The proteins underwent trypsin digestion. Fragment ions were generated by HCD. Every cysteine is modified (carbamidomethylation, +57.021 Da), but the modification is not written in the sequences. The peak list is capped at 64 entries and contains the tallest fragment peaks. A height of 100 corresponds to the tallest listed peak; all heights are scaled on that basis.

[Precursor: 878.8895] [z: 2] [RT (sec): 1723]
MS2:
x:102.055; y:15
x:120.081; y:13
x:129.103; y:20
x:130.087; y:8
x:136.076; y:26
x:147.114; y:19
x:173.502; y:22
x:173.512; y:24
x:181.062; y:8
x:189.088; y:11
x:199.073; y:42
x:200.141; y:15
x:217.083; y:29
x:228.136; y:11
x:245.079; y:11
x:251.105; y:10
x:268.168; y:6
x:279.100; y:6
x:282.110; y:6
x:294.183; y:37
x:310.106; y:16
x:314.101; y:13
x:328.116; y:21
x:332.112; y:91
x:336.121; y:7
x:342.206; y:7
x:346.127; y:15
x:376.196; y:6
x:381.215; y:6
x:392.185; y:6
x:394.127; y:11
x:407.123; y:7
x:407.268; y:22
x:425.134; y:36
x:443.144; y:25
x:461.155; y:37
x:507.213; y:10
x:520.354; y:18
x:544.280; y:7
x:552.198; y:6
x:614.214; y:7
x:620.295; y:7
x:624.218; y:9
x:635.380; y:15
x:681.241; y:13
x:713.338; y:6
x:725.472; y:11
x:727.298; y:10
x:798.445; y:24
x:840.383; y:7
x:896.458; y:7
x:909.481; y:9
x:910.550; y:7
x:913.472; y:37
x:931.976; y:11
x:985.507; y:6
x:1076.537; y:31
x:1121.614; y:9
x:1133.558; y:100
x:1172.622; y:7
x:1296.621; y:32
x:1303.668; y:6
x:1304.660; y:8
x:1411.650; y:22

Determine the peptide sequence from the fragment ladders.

With m/z 878.8895 and charge 2+, the precursor has a neutral mass of 1755.764 Da.

Series: y; read from: C-terminus; start: water plus a proton (19.018):
y1 147.114: +128.096 = K
y2 294.183: +147.069 = F
y3 407.268: +113.085 = L/I
y4 520.354: +113.086 = L/I
y5 635.380: +115.026 = D
y6 798.445: +163.065 = Y
y7 913.472: +115.027 = D
y8 1076.537: +163.065 = Y
y9 1133.558: +57.021 = G
y10 1296.621: +163.063 = Y
y11 1411.650: +115.029 = D
From the last y ion to the whole peptide (MH+): 345.12 = a stretch that the mass alone does not identify

b series, N-terminal residue first, counted from a proton (1.007):
b2 217.083: +216.076 = possibly D + T, or E + S (order not shown)
b3 346.127: +129.044 = E
b4 461.155: +115.028 = D
b5 624.218: +163.063 = Y
b6 681.241: +57.023 = G

Combined: <216.076>EDYGYDYDLLFK. These steps give only the mass of each gap. L is written for L/I.

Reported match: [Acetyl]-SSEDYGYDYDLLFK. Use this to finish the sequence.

216.076 = [Acetyl]-SS (calculated 216.075)
Total: 1755.752 Da calculated, 1755.764 Da from the precursor.

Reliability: 99%
Peak assignments: 147.114: y1, 294.183: y2, 407.268: y3, 520.354: y4, 635.380: y5, 798.445: y6, 913.472: y7, 1076.537: y8, 1133.558: y9, 1296.621: y10, 1411.650: y11, 217.083: b2, 346.127: b3, 461.155: b4, 624.218: b5, 681.241: b6, 129.103: y1-H2O, 130.087: y1-NH3, 199.073: b2-H2O, 328.116: b3-H2O, 443.144: b4-H2O, 102.055: a1, 189.088: a2, 245.079: int ED, 251.105: int DY-CO, 279.100: int DY, 314.101: int SED-H2O, 332.112: int SED, 336.121: int DYG, 342.206: int DLL, 392.185: int YDL, 394.127: int DYD, 507.213: int DYDL, 120.081: immonium F, 136.076: immonium Y